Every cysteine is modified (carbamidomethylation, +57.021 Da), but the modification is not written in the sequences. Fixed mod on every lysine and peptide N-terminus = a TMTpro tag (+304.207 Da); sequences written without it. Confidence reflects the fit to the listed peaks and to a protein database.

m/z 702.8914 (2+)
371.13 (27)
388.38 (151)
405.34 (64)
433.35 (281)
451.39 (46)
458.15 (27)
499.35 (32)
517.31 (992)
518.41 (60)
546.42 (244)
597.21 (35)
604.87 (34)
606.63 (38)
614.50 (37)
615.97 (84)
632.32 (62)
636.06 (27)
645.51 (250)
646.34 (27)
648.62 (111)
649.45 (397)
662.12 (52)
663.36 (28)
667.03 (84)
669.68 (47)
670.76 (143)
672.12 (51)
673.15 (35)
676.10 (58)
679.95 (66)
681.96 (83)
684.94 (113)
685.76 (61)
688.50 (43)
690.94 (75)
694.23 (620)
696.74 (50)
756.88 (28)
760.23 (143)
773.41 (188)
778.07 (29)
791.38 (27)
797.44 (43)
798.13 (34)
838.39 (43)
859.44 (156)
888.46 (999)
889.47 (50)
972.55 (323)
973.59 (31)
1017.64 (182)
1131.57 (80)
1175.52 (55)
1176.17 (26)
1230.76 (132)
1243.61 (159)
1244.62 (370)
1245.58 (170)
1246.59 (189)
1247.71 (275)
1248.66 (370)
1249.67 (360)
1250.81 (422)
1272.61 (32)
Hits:
1. QLVQDENVR, 0.99
Calculated monoisotopic mass: 1403.7693 Da
Source protein: Phosphatidylglycerophosphatase and protein-tyrosine phosphatase 1 (PTPMT1, Q8WUK0)
Organism: Homo sapiens
Assignments: 388.38 [y3]; 405.34 [a1]; 433.35 [b1]; 499.35 [y4-H2O]; 517.31 [y4]; 546.42 [b2]; 632.32 [y5]; 645.51 [b3]; 646.34 [b3 iso1]; 694.23 [precursor-H2O++]; 773.41 [b4]; 859.44 [y7]; 888.46 [b5]; 889.47 [b5 iso1]; 972.55 [y8]; 973.59 [y8 iso1]; 1017.64 [b6]; 1131.57 [b7]; 1230.76 [b8]

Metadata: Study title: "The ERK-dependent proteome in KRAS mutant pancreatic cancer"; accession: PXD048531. The sample under study is from Homo sapiens. Sample conditions: material: cultured cells; health: pancreatic ductal adenocarcinoma (KRAS mutant); extract: total peptides (global proteome); multiplexed conditions: SCH772984 1 uM vs vehicle (DMSO), 1 h and 24 h; fraction: 8. Proteins were cut into peptides with trypsin. Mass spectrometer Orbitrap Fusion Lumos, fragmentation CID. Expect fragment mass errors of up to 0.5 m/z.